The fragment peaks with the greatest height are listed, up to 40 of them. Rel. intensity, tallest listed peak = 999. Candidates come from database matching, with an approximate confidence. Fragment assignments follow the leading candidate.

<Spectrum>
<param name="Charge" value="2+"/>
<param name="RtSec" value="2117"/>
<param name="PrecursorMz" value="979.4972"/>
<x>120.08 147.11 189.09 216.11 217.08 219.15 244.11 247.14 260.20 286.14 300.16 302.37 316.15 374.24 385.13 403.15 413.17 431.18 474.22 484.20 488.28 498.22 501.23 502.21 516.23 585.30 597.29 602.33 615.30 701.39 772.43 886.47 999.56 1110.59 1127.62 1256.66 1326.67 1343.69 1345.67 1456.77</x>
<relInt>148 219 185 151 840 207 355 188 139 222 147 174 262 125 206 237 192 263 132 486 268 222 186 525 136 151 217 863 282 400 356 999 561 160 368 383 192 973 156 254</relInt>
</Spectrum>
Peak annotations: [(886.47, "y8+"), (1343.69, "y12+"), (602.33, "y5+"), (217.08, "b2+"), (999.56, "y9+"), (502.21, "b5+"), (484.20, "b5-H2O+"), (701.39, "y6+"), (1256.66, "y11+"), (1127.62, "y10+"), (772.43, "y7+"), (615.30, "b6+"), (488.28, "y4+"), (431.18, "b4+"), (316.15, "b3+"), (1456.77, "y13+"), (286.14, "internal-VN[Deamidated]A"), (147.11, "y1+"), (597.29, "b6-H2O+"), (1326.67, "y12-NH3+"), (413.17, "b4-H2O+"), (189.09, "a2+"), (1110.59, "y10-NH3+"), (585.30, "y5-NH3+"), (300.16, "internal-N[Deamidated]AL"), (260.20, "y2+"), (474.22, "a5+"), (374.24, "y3+")]
Interpretation: SEVN[Deamidated]ALSEQINAVNNNIK, 0.99
Modified residues: deamidation on N4
Chemical formula: C81H136N24O32
Share of listed intensity explained: 81%
Cleavages seen: 16 of 17
Observed mass: 1956.980 Da
Order not shown by the fragments: S1-E2

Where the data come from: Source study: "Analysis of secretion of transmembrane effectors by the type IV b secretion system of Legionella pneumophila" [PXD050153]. Organism(s): Legionella pneumophila. Enzyme: trypsin. Instrument and fragmentation method: Q Exactive, HCD.